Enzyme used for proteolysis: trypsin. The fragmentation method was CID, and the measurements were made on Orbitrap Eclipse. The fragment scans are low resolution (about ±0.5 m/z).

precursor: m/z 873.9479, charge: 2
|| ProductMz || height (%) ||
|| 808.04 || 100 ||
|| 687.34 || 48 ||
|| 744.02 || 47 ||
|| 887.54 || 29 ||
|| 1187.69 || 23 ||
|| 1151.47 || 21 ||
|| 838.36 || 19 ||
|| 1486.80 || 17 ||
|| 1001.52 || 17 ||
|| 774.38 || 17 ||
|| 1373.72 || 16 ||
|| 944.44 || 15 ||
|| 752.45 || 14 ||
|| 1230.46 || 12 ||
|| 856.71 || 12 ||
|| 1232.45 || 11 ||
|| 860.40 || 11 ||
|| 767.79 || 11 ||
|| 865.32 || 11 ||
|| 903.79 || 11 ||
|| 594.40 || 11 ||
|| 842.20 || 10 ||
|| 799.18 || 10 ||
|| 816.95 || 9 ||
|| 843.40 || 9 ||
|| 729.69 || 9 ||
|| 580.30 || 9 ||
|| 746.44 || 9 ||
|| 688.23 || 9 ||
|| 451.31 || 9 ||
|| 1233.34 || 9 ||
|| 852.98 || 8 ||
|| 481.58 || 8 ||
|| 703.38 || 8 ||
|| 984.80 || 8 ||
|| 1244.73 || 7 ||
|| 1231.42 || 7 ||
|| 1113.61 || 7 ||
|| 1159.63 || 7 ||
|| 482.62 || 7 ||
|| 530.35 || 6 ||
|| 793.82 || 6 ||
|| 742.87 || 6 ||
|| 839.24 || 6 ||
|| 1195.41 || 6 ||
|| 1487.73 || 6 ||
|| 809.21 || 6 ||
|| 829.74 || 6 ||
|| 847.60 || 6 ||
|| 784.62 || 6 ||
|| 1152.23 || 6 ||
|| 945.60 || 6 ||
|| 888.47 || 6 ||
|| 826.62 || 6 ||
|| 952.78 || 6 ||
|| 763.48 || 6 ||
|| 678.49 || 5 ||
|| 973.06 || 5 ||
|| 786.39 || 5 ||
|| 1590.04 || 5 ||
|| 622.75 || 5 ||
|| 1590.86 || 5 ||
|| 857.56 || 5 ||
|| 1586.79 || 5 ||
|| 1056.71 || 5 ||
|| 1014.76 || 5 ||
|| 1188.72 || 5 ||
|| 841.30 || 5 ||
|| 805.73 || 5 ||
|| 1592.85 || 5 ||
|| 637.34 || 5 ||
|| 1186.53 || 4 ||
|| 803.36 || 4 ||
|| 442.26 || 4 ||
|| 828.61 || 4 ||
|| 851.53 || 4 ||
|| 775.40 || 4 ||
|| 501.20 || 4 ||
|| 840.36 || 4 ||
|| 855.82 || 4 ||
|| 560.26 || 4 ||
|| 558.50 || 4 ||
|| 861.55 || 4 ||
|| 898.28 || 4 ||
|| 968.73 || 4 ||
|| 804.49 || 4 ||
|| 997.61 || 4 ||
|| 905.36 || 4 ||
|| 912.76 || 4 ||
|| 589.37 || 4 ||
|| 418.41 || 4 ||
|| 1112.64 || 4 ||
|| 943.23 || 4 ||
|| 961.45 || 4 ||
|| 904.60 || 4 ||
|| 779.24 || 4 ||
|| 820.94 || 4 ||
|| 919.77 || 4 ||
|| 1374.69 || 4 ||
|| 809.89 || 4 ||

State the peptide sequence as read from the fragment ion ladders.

The precursor is at m/z 873.9479, its charge is 2+, and its neutral mass is 1745.881 Da.

y series (read from the C-terminus; start 19.018, water plus a proton):
y? 560.26: +541.24 = an unread stretch
y? 803.36: +243.10 = tentatively D + Q, or E + N, or G + W, or R + S, order unknown
y? 860.40: +57.04 = G
From the final y ion to the whole peptide (MH+): 886.49 = an unread stretch

b ladder as read from the N-terminus, with a proton (1.007) as the base:
b1 442.26: +441.25 = H with the terminal +304.21
b2 589.37: +147.11 = F
b3 703.38: +114.01 = N
b4 774.38: +71.00 = A
b5 887.54: +113.16 = L/I
b6 944.44: +56.90 = G
b7 1001.52: +57.08 = G
b8 1187.69: +186.17 = W
b9 1244.73: +57.04 = G
b10 1373.72: +128.99 = E
b11 1486.80: +113.08 = L/I
Whole peptide (MH+, less water) minus the last b ion: 242.08 = tentatively E + L/I, or N + Q, order unknown

That gives [+304.2071]-HFNALGGWGEL<242.08>; these steps do not settle the rest. Each L may be isoleucine.

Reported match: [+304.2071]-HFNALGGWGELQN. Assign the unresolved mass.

242.08: QN, 242.102 by calculation
The whole peptide comes to 1745.881 Da, against 1745.881 measured.

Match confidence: firm, 99%
Peaks accounted for: b1 (442.26), y5 (560.26), b2 (589.37), b8^2+ (594.40), b10^2+ (687.34), b3 (703.38), b11^2+ (744.02), y6 or a4 (746.44), b4 (774.38), b4 13C (775.40), y7-NH3 (786.39), y7 (803.36), b12^2+ (808.04), y8 (860.40), y8 13C (861.55), b5 (887.54), b5 13C (888.47), b6 (944.44), b6 13C (945.60), b7 (1001.52), a8 (1159.63), b8 (1187.69), b8 13C (1188.72), b9 (1244.73), b10 (1373.72), b10 13C (1374.69), b11 (1486.80), b11 13C (1487.73)